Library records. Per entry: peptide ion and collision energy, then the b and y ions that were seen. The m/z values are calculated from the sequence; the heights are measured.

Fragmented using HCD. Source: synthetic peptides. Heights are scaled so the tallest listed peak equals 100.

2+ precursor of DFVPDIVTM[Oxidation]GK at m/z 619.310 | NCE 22
    204.134 <1> "y2"
    263.103 <55> "b2"
    351.170 <1> "y3"
    362.171 <32> "b3"
    438.728 <59> "y8++"
    452.217 <2> "y4"
    459.224 <1> "b4"
    488.263 <13> "y9++"
    551.286 <3> "y5"
    664.370 <2> "y6"
    687.335 <1> "b6"
    779.397 <2> "y7"
    786.403 <1> "b7"
    876.450 <100> "y8"
    975.518 <4> "y9"

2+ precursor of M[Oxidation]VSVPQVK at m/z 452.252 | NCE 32
    147.113 <14> "y1"
    236.150 <5> "y4++"
    246.181 <11> "y2"
    247.111 <17> "b2"
    334.143 <3> "b3"
    374.240 <2> "y3"
    471.293 <100> "y4"
    570.361 <9> "y5"
    657.393 <40> "y6"
    756.461 <7> "y7"

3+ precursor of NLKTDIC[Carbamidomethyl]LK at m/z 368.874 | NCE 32
    147.113 <56> "y1"
    210.617 <5> "y3++"
    228.134 <2> "b2"
    260.197 <37> "y2"
    267.159 <1> "y4++"
    420.228 <100> "y3"
    457.277 <1> "b4"
    533.312 <19> "y4"
    572.304 <4> "b5"
    648.339 <10> "y5"
    749.386 <20> "y6"
    877.481 <2> "y7"

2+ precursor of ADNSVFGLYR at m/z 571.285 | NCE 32
    175.119 <8> "y1"
    187.071 <10> "b2"
    301.114 <6> "b3"
    328.182 <1> "y5++"
    338.182 <8> "y2"
    377.716 <1> "y6++"
    388.146 <7> "b4"
    451.266 <3> "y3"
    487.215 <1> "b5"
    508.288 <33> "y4"
    655.356 <100> "y5"
    754.425 <24> "y6"
    841.457 <18> "y7"
    955.500 <10> "y8"
    1070.526 <2> "y9"

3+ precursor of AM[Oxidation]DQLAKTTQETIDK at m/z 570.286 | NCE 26
    147.113 <5> "y1"
    219.080 <11> "b2"
    262.140 <4> "y2"
    334.107 <4> "b3"
    367.190 <1> "y6++"
    375.224 <1> "y3"
    387.694 <1> "b7++"
    438.218 <2> "b8++"
    462.165 <3> "b4"
    468.238 <2> "y8++"
    476.271 <3> "y4"
    488.742 <1> "b9++"
    532.285 <6> "y9++"
    567.804 <14> "y10++"
    575.249 <3> "b5"
    605.314 <5> "y5"
    617.293 <1> "b11++"
    624.346 <17> "y11++"
    646.286 <2> "b6"
    667.816 <1> "b12++"
    688.375 <11> "y12++"
    733.373 <8> "y6"
    745.888 <100> "y13++"
    819.406 <11> "y14++"
    834.420 <6> "y7"
    875.429 <1> "b8"
    935.468 <7> "y8"
    976.477 <2> "b9"
    1063.563 <2> "y9"
    1134.600 <1> "y10"

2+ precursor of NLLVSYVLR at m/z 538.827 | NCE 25
    175.119 <3> "y1"
    228.134 <59> "b2"
    288.203 <2> "y2"
    319.187 <1> "y5++"
    341.218 <56> "b3"
    368.721 <1> "y6++"
    387.271 <3> "y3"
    425.263 <2> "y7++"
    440.287 <9> "b4"
    481.805 <2> "y8++"
    527.319 <2> "b5"
    550.335 <8> "y4"
    637.367 <63> "y5"
    690.382 <1> "b6"
    736.435 <100> "y6"
    849.519 <100> "y7"
    962.603 <1> "y8"

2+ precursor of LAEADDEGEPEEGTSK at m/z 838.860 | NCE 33
    147.113 <2> "y1"
    185.128 <46> "b2"
    234.145 <7> "y2"
    314.171 <26> "b3"
    335.193 <3> "y3"
    385.208 <5> "b4"
    392.214 <22> "y4"
    500.235 <4> "b5"
    521.257 <17> "y5"
    615.262 <5> "b6"
    650.299 <3> "y6"
    682.278 <1> "y13++"
    744.305 <2> "b7"
    747.352 <100> "y7"
    801.326 <2> "b8"
    876.395 <6> "y8"
    930.369 <2> "b9"
    933.416 <40> "y9"
    1062.459 <15> "y10"
    1177.485 <16> "y11"
    1292.512 <21> "y12"
    1363.550 <18> "y13"
    1492.592 <7> "y14"
    1563.629 <2> "y15"

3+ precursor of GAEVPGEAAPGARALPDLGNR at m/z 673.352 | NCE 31
    129.066 <20> "b2"
    175.119 <1> "y1"
    258.108 <41> "b3"
    336.177 <1> "y6++"
    346.183 <1> "y3"
    357.177 <6> "b4"
    454.230 <1> "b5"
    459.267 <16> "y4"
    570.318 <1> "y11++"
    574.294 <1> "y5"
    618.844 <7> "y12++"
    640.294 <1> "b7"
    654.363 <3> "y13++"
    671.347 <1> "y6"
    689.881 <7> "y14++"
    711.331 <1> "b8"
    754.402 <4> "y15++"
    782.913 <11> "y16++"
    784.431 <1> "y7"
    831.440 <100> "y17++"
    855.468 <1> "y8"
    880.974 <2> "y18++"
    945.495 <1> "y19++"

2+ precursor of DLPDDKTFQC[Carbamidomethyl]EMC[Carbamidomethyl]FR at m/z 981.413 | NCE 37
    175.119 <29> "y1"
    229.118 <5> "b2"
    322.187 <10> "y2"
    482.218 <17> "y3"
    613.258 <34> "y4"
    703.804 <17> "y10++"
    742.301 <21> "y5"
    761.318 <11> "y11++"
    818.831 <6> "y12++"
    867.358 <38> "y13++"
    902.332 <73> "y6"
    1030.390 <59> "y7"
    1177.459 <91> "y8"
    1278.506 <100> "y9"
    1406.601 <12> "y10"

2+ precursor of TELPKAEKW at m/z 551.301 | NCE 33
    205.097 <16> "y1"
    231.098 <100> "b2"
    331.187 <2> "y5++"
    333.192 <8> "y2"
    344.182 <10> "b3"
    379.713 <16> "y6++"
    436.255 <18> "y7++"
    441.234 <1> "b4"
    449.256 <1> "b8++"
    462.235 <3> "y3"
    500.777 <3> "y8++"
    533.272 <8> "y4"
    569.329 <1> "b5"
    640.366 <4> "b6"
    661.367 <7> "y5"
    758.420 <68> "y6"
    769.409 <7> "b7"
    871.504 <19> "y7"
    897.504 <6> "b8"
    1000.546 <2> "y8"

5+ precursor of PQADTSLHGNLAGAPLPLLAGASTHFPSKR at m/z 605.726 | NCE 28
    175.119 <9> "y1"
    226.119 <13> "b2"
    297.156 <5> "b3"
    386.217 <4> "y6++"
    390.246 <2> "y3"
    412.183 <6> "b4"
    436.741 <2> "y7++"
    454.217 <3> "b9++"
    480.257 <4> "y8++"
    487.299 <26> "y4"
    494.612 <37> "y14+++"
    511.239 <10> "b10++"
    515.775 <4> "y9++"
    544.286 <31> "y10++"
    564.658 <2> "y16+++"
    567.781 <17> "b11++"
    579.804 <58> "y11++"
    603.299 <12> "b12++"
    631.810 <62> "b13++"
    634.367 <15> "y5"
    636.346 <67> "y12++"
    667.328 <88> "b14++"
    692.888 <23> "y13++"
    715.855 <14> "b15++"
    741.415 <100> "y14++"
    771.426 <8> "y23+++"
    771.426 <8> "y6"
    772.397 <31> "b16++"
    797.957 <2> "y15++"
    820.923 <2> "b17++"
    846.483 <5> "y16++"
    850.405 <5> "b8"
    872.474 <4> "y7"
    877.465 <4> "b18++"
    959.506 <7> "y8"
    1030.543 <2> "y9"
    1087.564 <7> "y10"
    1134.554 <2> "b11"
    1158.601 <7> "y11"
    1271.686 <4> "y12"
    1333.650 <4> "b14"

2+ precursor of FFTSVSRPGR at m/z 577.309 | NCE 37
    175.119 <100> "y1"
    295.144 <11> "b2"
    329.193 <17> "y3"
    430.241 <10> "y8++"
    503.775 <11> "y9++"
    758.427 <14> "y7"
    859.474 <16> "y8"
    979.500 <8> "b9"